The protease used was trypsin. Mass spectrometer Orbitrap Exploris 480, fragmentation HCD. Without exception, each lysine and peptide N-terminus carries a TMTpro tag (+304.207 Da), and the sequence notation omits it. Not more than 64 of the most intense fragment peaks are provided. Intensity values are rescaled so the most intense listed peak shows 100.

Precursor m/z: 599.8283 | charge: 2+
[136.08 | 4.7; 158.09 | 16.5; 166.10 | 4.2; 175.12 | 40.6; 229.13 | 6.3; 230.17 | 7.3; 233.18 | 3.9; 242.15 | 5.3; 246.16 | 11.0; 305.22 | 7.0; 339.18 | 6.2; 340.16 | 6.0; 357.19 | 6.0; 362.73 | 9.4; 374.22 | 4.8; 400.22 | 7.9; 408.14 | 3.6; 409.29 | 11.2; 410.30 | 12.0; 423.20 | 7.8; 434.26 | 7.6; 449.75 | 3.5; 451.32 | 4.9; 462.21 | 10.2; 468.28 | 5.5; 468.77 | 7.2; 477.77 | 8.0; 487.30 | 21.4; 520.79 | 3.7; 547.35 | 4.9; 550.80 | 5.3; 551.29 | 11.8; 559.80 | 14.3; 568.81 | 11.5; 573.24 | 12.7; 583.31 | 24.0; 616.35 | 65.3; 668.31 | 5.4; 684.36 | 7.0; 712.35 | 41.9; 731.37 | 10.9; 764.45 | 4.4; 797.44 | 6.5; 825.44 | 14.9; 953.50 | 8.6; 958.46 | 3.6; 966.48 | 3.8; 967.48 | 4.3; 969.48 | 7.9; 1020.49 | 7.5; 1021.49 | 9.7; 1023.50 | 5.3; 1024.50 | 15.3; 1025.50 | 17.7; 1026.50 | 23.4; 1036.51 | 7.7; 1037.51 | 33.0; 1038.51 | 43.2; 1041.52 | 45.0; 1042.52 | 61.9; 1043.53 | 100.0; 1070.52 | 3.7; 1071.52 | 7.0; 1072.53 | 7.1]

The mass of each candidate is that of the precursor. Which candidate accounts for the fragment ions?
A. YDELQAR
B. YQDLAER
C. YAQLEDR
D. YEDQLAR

Option A.

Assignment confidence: 99%
Interpreted peaks:
136.08,Y immonium
158.09,y1-NH3
175.12,y1
229.13,y2-NH3
246.16,y2
305.22,cleaved tag
357.19,y3-NH3
374.22,y3
468.28,b1
487.30,y4
583.31,b2
616.35,y5
684.36,a3
712.35,b3
731.37,y6
797.44,a4
825.44,b4
953.50,b5